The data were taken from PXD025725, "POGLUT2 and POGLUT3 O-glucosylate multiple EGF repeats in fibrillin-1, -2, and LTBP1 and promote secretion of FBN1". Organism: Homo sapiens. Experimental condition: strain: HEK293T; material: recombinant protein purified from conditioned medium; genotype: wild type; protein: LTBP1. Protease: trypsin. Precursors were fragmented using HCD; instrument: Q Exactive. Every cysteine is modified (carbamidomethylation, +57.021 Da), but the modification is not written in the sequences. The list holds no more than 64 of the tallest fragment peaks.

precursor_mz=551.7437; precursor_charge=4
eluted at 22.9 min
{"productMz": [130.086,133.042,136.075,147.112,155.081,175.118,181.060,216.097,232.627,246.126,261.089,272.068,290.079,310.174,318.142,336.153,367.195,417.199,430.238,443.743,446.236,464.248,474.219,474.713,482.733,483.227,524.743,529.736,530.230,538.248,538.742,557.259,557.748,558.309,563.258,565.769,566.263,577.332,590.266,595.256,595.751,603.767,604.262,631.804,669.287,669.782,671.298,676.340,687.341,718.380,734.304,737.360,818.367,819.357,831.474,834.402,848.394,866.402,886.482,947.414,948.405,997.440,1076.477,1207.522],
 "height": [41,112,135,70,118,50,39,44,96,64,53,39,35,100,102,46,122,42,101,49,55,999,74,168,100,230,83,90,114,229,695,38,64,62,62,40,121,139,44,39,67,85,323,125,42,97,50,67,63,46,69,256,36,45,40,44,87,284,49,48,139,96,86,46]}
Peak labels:
* 147.112 = y(1)+
* 310.174 = y(2)+
* 367.195 = y(3)+
* 464.248 = y(4)+
* 232.627 = y(4)++
* 577.332 = y(5)+
* 737.360 = y(6)+
* 866.402 = y(7)+
* 997.440 = y(8)+
* 417.199 = b(7)++
* 474.713 = b(8)++
* 1076.477 = b(9)+
* 538.742 = b(9)++
* 1207.522 = b(10)+
* 604.262 = b(10)++
* 669.782 = b(11)++
* 734.304 = b(12)++
* 130.086 = y(1)-NH3+
* 446.236 = y(4)-H2O+
* 848.394 = y(7)-H2O+
* 529.736 = b(9)-H2O++
* 530.230 = b(9)-NH3++
* 595.256 = b(10)-H2O++
* 595.751 = b(10)-NH3++
* 155.081 = PG internal
* 261.089 = ME internal
* 272.068 = EC-H2O internal
* 290.079 = EC internal
* 318.142 = PGY internal
* 133.042 = immonium C(cam)
* 136.075 = immonium Y
Likeliest peptide: KPSYHGYN[Deamidated]QMMECLPGYK
Certainty: 95%
Modified residues: deamidation on N8; Elemental formula: C97H142N24O29S3; Mass error: -3.6 ppm; Share of listed intensity explained: 66%; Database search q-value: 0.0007; Protein match: Latent-transforming growth factor beta-binding protein 1 (LTBP1, Q14766); Taxon: Homo sapiens